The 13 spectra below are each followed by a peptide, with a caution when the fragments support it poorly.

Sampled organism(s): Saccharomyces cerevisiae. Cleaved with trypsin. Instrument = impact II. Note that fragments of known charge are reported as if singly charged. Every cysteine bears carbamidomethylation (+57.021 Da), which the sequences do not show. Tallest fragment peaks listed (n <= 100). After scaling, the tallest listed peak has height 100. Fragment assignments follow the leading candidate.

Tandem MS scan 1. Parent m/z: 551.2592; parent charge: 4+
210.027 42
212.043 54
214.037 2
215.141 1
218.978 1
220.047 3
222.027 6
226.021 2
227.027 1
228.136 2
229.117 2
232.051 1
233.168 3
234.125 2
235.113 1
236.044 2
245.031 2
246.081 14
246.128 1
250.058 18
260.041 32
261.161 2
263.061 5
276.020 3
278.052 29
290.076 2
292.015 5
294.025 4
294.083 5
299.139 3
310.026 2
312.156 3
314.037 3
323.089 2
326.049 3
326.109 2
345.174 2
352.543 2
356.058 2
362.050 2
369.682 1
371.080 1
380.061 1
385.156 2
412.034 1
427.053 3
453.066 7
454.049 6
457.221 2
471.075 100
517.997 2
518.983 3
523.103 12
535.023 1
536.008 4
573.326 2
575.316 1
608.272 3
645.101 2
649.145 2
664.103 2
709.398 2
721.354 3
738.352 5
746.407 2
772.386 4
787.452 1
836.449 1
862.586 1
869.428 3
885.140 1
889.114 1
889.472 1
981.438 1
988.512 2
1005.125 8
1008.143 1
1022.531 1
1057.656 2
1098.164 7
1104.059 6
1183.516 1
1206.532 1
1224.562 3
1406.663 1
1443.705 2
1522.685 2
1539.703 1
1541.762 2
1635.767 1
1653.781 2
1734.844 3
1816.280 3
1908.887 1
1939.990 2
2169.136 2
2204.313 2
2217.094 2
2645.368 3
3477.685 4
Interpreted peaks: 738.352 y6, 369.682 y6^2+, 981.438 y8, 1224.562 y10, 1539.703 y13, 1406.663 y12-H2O, 1522.685 y13-NH3, 1635.767 y14-NH3, 385.156 b3-H2O
First choice: ECLFLDTVDKNEPEAHER
Match probability: 0.90
Chemical formula: C93H144N26O34S
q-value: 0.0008
Stretches of unproven order: E1-L5, D6-V8, D9-K10, N11-E12, P13-R18

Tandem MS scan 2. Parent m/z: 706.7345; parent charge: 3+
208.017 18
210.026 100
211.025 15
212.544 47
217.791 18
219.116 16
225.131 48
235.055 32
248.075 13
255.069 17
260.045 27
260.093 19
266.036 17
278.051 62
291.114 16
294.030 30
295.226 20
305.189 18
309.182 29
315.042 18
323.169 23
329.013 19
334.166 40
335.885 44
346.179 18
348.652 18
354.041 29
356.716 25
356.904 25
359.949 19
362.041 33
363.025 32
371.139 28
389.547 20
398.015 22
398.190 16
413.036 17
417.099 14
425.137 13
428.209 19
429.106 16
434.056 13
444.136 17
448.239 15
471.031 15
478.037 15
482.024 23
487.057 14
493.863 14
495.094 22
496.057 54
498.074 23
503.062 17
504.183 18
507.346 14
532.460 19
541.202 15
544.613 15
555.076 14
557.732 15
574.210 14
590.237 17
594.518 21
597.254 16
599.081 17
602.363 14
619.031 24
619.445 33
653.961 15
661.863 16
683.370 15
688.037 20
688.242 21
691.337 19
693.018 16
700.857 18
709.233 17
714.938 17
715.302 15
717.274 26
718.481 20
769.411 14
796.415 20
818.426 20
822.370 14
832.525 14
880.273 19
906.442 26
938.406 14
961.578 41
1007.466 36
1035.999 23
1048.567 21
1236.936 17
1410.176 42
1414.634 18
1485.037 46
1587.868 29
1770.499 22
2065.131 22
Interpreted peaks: 718.481 y6, 769.411 b7
First choice: LAQLLDDLEFNQVIIFVK
Match probability: 0.60
Runners-up: something else (prob. 0.40)

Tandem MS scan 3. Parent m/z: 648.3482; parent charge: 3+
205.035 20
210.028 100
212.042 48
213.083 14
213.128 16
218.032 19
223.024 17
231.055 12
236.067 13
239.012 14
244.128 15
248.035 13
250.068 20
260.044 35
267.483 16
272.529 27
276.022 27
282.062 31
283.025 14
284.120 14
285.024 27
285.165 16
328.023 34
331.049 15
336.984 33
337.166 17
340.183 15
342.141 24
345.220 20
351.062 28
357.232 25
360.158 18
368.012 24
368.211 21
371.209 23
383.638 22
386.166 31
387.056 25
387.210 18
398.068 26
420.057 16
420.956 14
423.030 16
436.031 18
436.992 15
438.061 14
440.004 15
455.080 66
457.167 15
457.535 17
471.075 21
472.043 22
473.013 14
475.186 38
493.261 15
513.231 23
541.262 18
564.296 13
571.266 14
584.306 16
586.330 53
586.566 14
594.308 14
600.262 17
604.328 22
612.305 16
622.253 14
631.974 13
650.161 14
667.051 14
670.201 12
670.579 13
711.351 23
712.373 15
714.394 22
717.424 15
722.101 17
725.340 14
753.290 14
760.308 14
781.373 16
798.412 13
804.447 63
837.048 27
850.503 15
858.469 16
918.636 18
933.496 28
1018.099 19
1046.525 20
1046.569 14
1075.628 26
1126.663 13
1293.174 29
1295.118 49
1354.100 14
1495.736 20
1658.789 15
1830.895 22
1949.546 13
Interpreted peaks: 604.328 y5, 717.424 y6, 804.447 y7, 933.496 y8, 1046.569 y9, 584.306 b6, 798.412 b8, 586.330 y5-H2O, 781.373 b8-NH3
First choice: VSPSNVDVVLESLEVQTK
Match probability: 0.90
Chemical formula: C84H143N21O31
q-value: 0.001
Stretches of unproven order: V1-V6, D7-V8, E14-K18

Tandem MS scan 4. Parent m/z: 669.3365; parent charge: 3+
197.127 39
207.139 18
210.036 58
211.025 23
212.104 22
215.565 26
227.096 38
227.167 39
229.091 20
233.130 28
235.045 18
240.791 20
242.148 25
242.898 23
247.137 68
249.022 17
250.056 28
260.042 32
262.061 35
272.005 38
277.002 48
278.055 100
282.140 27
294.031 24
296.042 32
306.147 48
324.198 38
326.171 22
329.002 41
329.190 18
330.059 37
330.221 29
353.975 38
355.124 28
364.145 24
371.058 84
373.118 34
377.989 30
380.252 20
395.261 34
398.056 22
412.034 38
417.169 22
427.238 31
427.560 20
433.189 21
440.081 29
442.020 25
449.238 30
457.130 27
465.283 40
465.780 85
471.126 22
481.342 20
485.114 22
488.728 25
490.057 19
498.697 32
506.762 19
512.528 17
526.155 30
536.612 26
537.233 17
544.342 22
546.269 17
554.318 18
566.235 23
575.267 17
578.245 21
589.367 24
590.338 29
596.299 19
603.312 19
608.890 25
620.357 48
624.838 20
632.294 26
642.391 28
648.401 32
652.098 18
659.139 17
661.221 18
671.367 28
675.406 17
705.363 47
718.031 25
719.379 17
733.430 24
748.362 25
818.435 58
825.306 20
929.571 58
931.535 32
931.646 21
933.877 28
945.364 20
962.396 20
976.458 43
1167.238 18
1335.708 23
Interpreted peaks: 590.338 y5, 705.363 y6, 818.435 y7, 931.535 y8, 229.091 b2, 962.396 b9, 945.364 b9-NH3
First choice: NNDDGELGFLILDAVLCK
Match probability: 0.90
Chemical formula: C87H140N22O30S
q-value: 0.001
Stretches of unproven order: D3-F9, A14-K18

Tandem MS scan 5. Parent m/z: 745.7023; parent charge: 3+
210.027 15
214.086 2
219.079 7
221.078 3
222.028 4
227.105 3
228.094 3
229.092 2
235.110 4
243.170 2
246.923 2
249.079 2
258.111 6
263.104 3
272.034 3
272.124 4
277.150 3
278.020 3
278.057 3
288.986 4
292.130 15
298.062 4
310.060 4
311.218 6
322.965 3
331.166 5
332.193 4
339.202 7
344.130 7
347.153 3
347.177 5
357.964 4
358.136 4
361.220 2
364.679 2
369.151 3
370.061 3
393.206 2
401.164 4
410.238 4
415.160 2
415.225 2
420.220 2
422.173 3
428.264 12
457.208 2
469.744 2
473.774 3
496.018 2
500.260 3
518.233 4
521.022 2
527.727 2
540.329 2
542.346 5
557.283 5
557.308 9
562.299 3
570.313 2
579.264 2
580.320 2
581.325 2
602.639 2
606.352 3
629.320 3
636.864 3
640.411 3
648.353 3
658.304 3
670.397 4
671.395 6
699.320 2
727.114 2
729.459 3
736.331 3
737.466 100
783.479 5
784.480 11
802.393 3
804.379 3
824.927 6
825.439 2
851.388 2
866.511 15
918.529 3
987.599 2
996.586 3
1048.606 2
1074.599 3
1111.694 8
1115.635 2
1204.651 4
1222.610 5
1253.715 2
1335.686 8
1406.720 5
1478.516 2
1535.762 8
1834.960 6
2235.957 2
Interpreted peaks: 1222.610 y10, 1335.686 y11, 1406.720 y12, 1535.762 y13, 824.927 y14^2+, 272.124 b3, 401.164 b4, 347.153 y6-NH3^2+
First choice: GVDEWLEAINELREEFSAK
Match probability: 0.90
Chemical formula: C99H151N25O34
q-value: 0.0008
Stretches of unproven order: G1-D3, N10-K19

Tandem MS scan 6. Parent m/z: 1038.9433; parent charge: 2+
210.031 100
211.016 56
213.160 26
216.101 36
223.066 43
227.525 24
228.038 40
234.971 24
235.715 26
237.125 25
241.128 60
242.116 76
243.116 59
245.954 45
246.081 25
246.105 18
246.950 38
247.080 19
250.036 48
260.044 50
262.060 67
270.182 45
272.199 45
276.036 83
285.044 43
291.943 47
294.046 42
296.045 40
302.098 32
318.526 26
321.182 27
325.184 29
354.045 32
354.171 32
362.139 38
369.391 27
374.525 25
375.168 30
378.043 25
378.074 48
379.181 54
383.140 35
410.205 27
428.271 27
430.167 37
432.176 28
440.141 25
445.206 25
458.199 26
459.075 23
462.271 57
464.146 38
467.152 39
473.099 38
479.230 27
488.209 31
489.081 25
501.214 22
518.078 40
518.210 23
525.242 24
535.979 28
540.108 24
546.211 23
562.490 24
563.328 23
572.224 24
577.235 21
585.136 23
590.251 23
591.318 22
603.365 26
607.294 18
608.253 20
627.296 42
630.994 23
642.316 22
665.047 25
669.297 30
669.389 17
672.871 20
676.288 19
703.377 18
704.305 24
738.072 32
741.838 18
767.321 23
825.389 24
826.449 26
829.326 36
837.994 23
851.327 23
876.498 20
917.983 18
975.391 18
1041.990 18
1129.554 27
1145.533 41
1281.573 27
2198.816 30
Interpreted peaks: 321.182 y3, 825.389 y8, 216.101 b2, 546.211 b5
First choice: NTSNETDGNAFTGSCSISSK
Match probability: 0.60
Runners-up: something else (prob. 0.40)

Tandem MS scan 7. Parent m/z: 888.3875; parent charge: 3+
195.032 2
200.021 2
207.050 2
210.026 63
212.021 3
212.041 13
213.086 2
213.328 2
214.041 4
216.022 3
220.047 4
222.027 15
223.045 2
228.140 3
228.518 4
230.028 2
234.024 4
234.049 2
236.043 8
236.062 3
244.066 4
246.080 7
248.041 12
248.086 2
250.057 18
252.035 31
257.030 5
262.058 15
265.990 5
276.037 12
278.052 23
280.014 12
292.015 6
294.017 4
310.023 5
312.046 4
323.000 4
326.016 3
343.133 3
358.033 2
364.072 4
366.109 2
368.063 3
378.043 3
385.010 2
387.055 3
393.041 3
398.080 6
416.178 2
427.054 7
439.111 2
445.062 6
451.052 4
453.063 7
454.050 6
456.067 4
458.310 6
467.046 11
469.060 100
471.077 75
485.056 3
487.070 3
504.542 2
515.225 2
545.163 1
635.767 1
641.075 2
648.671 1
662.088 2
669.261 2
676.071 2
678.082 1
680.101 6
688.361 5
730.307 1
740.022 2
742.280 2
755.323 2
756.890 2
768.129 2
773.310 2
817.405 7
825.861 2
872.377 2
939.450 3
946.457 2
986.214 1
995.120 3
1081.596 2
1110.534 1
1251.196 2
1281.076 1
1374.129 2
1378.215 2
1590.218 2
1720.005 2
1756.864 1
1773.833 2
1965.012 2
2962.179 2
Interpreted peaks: 458.310 y4, 688.361 y6, 817.405 y7, 946.457 y8, 773.310 b8, 872.377 b9, 669.261 b7-NH3
First choice: ANGAEENSVDLEETEEEEDDGLIR
Match probability: 0.90
Chemical formula: C106H167N29O51
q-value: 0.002
Stretches of unproven order: A1-S8, D10-E16, G21-R24

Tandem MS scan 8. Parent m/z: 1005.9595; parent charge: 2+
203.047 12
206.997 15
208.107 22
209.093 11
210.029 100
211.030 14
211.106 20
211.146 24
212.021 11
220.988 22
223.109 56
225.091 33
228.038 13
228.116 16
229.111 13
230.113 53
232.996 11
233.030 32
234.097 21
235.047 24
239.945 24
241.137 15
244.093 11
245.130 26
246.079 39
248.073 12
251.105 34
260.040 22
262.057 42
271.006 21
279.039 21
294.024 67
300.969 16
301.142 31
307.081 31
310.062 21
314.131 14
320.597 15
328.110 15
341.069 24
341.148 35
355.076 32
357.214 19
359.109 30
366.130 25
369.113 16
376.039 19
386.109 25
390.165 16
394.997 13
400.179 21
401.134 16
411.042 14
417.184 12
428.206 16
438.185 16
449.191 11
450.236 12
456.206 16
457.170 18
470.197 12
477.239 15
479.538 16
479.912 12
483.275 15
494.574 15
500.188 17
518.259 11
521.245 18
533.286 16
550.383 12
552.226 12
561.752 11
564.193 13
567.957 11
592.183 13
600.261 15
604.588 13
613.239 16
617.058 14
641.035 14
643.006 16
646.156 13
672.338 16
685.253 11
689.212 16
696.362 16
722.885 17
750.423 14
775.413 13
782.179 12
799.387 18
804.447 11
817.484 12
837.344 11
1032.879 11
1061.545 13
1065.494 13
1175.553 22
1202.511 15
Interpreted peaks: 750.423 y6, 1175.553 y9, 251.105 b2, 366.130 b3, 592.183 b5-NH3, 223.109 a2
First choice: SYDNENLDFYSDFILR
Match probability: 0.90
Chemical formula: C91H127N21O31
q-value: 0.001
Stretches of unproven order: S1-Y2, N4-L7, D8-Y10, S11-R16

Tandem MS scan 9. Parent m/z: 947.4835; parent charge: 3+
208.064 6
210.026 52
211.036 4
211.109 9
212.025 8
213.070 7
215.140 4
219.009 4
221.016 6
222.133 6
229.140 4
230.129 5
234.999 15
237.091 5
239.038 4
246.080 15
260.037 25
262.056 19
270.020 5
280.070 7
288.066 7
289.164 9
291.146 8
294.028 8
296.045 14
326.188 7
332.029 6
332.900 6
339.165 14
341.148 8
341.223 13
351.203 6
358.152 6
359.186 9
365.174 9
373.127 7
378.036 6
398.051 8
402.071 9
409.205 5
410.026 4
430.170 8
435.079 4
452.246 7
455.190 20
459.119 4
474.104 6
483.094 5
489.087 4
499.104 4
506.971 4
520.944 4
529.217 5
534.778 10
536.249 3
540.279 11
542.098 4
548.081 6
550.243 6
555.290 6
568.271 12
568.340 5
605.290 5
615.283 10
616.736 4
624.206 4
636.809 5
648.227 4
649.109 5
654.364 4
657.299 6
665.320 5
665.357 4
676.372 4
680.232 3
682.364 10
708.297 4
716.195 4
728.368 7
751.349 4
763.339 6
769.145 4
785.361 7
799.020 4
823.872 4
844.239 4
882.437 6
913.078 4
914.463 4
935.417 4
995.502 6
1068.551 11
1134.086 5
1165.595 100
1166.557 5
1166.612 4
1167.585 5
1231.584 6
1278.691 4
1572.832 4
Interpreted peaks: 289.164 y3, 615.283 y6, 728.368 y7, 914.463 y9, 1068.551 y11, 534.778 y11^2+, 1165.595 y12, 1278.691 y13, 430.170 b3, 657.299 b5, 785.361 b6, 995.502 b8, 341.148 internal PGEG, 351.203 internal PPGV, 455.190 internal PGEGN, 568.271 internal PGEGNI
First choice: WDQVQQPLPGEGNILPPGVSLPNDGGR
Match probability: 0.90
Chemical formula: C125H194N36O40
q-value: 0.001
Stretches of unproven order: W1-Q3, V4-Q5, P7-L8, P9-I14, P17-G18, V19-S20, P22-D24, G25-R27

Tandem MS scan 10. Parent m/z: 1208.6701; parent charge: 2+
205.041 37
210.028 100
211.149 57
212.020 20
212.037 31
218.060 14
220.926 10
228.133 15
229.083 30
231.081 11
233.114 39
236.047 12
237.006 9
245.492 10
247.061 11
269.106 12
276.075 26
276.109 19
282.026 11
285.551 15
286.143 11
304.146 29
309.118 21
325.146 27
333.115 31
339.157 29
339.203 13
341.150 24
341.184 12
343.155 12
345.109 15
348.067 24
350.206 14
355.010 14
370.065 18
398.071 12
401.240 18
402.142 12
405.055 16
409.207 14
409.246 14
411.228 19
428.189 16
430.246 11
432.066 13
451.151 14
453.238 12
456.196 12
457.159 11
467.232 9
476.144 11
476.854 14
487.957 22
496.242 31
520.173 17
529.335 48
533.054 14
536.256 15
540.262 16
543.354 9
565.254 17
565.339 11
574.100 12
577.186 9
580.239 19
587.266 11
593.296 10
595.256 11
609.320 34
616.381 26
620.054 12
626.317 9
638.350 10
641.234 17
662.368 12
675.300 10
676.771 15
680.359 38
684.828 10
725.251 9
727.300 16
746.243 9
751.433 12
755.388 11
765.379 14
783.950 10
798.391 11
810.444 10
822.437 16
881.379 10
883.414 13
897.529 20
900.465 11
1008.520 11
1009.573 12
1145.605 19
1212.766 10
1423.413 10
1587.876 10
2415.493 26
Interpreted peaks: 529.335 y5, 897.529 y9, 1009.573 y20^2+, 496.242 b5, 609.320 b6, 680.359 b7
First choice: [Acetyl]-SAPTPLAEASQIPTIPALSPLTAK
Match probability: 0.90
Chemical formula: C109H182N26O35
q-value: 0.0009
Stretches of unproven order: S1-T4, E8-I15, P16-S19, P20-K24

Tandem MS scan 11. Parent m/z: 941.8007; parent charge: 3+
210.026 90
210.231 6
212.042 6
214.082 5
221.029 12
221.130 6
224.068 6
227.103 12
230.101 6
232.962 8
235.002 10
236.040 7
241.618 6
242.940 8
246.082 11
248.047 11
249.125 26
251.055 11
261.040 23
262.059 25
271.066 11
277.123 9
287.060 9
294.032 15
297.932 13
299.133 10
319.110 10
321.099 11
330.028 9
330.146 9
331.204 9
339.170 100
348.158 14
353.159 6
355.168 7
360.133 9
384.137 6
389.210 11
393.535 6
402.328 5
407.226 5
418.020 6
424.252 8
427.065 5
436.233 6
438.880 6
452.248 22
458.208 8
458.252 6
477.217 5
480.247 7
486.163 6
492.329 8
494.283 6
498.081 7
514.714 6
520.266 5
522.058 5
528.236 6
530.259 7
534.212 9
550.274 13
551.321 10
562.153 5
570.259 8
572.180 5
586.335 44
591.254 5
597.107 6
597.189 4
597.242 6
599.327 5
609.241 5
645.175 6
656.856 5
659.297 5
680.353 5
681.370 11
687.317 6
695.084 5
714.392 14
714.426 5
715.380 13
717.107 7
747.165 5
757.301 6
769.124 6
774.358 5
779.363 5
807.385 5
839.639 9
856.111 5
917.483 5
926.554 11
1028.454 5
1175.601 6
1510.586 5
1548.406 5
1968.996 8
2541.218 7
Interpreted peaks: 550.274 y5, 687.317 y6, 1175.601 y10, 277.123 b2, 348.158 b3, 330.146 b3-H2O, 458.208 b4-H2O, 249.125 a2
First choice: EFAQVDTGSSADILTLLDFLHSCGVK
Match probability: 0.60
Runners-up: something else (prob. 0.40)

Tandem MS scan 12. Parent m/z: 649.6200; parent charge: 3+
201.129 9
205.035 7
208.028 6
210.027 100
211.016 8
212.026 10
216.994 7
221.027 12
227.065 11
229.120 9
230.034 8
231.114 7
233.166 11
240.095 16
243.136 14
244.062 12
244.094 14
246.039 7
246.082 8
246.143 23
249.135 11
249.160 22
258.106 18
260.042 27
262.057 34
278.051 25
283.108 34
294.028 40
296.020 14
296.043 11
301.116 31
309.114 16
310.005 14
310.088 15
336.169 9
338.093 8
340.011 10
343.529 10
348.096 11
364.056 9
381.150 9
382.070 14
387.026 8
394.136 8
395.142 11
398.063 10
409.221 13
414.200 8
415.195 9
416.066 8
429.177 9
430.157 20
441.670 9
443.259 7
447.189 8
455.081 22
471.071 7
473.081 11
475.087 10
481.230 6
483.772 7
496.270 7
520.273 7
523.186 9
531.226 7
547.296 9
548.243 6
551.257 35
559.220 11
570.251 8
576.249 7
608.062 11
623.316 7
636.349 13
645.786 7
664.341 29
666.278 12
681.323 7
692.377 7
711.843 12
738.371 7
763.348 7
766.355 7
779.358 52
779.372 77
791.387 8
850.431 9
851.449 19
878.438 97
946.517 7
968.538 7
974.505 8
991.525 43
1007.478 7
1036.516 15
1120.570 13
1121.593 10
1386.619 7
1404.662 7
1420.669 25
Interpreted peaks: 551.257 y5, 666.278 y6, 447.189 y4-NH3
First choice: KVTAYDYDNPNDSGMEK
Match probability: 0.60
Runners-up: something else (prob. 0.40)

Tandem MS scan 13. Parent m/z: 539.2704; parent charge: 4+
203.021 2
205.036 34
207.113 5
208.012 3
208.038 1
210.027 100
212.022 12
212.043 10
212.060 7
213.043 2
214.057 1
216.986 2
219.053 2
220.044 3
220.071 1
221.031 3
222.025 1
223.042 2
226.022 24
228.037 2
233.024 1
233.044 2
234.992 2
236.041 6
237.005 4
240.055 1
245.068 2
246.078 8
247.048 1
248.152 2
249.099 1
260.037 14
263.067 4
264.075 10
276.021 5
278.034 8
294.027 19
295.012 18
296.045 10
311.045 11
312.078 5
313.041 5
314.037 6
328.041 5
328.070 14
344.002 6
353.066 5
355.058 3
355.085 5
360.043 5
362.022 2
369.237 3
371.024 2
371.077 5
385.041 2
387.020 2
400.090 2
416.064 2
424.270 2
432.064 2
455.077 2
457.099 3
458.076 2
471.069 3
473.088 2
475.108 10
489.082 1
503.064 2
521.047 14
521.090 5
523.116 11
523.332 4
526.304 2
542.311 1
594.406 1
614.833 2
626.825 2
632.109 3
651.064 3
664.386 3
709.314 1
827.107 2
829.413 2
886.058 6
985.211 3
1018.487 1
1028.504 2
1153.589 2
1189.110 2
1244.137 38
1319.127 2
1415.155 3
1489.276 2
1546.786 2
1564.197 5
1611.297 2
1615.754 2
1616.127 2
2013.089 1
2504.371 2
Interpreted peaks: 526.304 y4, 1546.786 y13, 829.413 y14-NH3^2+, 207.113 a2
First choice: SFSSAQELNDHLEAVHLTR
Match probability: 0.60
Runners-up: something else (prob. 0.40)